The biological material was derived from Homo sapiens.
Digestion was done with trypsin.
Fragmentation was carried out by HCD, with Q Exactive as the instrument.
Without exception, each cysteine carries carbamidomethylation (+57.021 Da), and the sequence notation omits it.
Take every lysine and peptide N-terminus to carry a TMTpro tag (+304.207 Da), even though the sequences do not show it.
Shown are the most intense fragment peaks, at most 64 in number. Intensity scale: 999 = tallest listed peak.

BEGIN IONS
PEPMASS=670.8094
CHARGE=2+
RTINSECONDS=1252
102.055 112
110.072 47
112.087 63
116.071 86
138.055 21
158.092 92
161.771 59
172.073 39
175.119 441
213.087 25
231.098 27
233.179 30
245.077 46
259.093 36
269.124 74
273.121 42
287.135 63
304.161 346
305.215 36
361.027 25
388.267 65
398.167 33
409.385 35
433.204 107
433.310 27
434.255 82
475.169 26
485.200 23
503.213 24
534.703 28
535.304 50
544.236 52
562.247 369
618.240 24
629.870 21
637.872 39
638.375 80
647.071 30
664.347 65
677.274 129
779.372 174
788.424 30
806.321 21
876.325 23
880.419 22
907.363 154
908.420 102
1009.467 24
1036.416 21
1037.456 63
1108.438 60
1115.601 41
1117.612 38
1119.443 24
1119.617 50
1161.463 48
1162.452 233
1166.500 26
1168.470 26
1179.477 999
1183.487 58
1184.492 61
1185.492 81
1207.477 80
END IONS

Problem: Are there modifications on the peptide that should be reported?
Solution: No, none to report.

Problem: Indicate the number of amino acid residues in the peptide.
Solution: The peptide has 8 residues.

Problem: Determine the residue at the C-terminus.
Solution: The residue is arginine (R).

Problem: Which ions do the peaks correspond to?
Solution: {"102.055": "immonium E", "112.087": "immonium R-NH3", "158.092": "y(1)-NH3", "175.119": "y(1)", "213.087": "internal TE-H2O", "231.098": "internal TE", "245.077": "internal ED", "259.093": "internal EE", "287.135": "y(2)-NH3", "304.161": "y(2)", "305.215": "cleaved tag", "433.204": "y(3)", "434.255": "b(1)", "475.169": "internal TEDE", "535.304": "b(2)", "544.236": "y(4)-H2O", "562.247": "y(4)", "664.347": "b(3)", "677.274": "y(5)", "779.372": "b(4)", "806.321": "y(6)", "880.419": "a(5)", "907.363": "y(7)", "908.420": "b(5)", "1009.467": "a(6)", "1037.456": "b(6)", "1166.500": "b(7)"}

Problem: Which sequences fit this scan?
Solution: ETEDEEER, 99%

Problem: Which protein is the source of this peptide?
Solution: Translational activator of cytochrome c oxidase 1 (TACO1, Q9BSH4), residues 220 to 227.